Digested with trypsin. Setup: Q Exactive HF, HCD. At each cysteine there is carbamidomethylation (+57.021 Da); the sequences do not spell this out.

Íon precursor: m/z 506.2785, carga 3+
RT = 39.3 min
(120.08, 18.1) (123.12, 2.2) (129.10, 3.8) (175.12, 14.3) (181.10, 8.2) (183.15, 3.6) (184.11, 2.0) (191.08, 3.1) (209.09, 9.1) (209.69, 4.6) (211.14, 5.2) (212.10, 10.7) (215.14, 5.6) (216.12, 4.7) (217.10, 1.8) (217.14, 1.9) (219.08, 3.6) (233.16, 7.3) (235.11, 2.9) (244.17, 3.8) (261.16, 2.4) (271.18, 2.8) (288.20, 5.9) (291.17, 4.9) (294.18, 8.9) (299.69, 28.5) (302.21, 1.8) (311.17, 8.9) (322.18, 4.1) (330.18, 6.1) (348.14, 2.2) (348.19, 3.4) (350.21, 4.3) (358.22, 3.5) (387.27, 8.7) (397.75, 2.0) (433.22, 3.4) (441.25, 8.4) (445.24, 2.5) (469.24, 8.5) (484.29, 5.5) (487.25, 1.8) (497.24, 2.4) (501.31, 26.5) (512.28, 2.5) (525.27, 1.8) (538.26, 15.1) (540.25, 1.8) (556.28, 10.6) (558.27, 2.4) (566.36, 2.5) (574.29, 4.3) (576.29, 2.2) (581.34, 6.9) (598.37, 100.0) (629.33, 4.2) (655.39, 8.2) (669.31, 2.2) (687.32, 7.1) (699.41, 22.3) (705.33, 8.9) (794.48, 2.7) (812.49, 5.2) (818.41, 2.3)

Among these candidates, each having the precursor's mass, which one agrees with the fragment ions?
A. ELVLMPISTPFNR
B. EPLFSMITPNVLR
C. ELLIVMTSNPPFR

EPLFSMITPNVLR, option B.

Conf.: confident
Annotation:
* 175.12 = y1+
* 288.20 = y2+
* 387.27 = y3+
* 501.31 = y4+
* 598.37 = y5+
* 299.69 = y5++
* 699.41 = y6+
* 350.21 = y6++
* 812.49 = y7+
* 487.25 = b4+
* 574.29 = b5+
* 705.33 = b6+
* 818.41 = b7+
* 271.18 = y2-NH3+
* 484.29 = y4-NH3+
* 581.34 = y5-NH3+
* 291.17 = y5-NH3++
* 794.48 = y7-H2O+
* 397.75 = y7-H2O++
* 209.09 = b2-H2O+
* 322.18 = b3-H2O+
* 469.24 = b4-H2O+
* 556.28 = b5-H2O+
* 687.32 = b6-H2O+
* 183.15 = int(PL-CO)
* 184.11 = int(PN-CO)
* 191.08 = int(SM-CO)
* 211.14 = int(PL)
* 212.10 = int(PN)
* 215.14 = int(IT)
* 217.10 = int(FS-H2O)
* 219.08 = int(SM)
* 233.16 = int(LF-CO)
* 235.11 = int(FS)
* 261.16 = int(LF)
* 311.17 = int(PNV)
* 330.18 = int(LFS-H2O)
* 348.19 = int(LFS)
* 358.22 = int(PLF)
* 445.24 = int(PLFS)
* 576.29 = int(PLFSM)
* 120.08 = imm(F)